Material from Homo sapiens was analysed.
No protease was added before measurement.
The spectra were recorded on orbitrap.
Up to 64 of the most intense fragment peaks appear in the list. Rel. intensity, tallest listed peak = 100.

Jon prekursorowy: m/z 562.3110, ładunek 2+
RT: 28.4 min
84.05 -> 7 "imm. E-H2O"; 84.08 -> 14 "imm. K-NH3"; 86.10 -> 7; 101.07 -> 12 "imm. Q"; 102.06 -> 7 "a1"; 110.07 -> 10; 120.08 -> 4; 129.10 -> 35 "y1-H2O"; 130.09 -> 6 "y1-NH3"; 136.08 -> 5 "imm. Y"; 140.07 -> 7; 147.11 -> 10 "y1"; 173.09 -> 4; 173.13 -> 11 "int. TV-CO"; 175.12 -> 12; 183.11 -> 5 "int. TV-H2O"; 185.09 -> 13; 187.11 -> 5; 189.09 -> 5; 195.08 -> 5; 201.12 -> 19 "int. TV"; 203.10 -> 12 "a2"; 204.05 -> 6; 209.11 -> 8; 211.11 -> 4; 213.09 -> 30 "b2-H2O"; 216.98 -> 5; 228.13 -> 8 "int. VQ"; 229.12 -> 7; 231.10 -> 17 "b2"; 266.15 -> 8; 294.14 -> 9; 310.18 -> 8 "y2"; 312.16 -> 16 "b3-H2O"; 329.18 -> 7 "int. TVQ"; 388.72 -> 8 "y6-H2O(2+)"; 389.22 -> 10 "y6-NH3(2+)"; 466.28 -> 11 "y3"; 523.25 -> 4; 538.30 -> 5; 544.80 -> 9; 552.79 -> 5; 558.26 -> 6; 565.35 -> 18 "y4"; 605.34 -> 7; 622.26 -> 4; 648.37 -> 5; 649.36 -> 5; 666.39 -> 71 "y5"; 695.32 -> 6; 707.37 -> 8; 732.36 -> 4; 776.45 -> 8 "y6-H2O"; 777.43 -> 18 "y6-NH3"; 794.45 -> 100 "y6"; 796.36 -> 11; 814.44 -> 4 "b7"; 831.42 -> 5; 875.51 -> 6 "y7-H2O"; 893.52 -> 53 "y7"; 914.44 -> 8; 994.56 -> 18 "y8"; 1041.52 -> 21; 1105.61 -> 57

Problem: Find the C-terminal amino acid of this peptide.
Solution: K = lysine.

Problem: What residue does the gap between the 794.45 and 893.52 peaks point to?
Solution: The match is valine (V): gap 99.07, residue mass 99.07.

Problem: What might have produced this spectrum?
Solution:
- ETVQTVRYK | high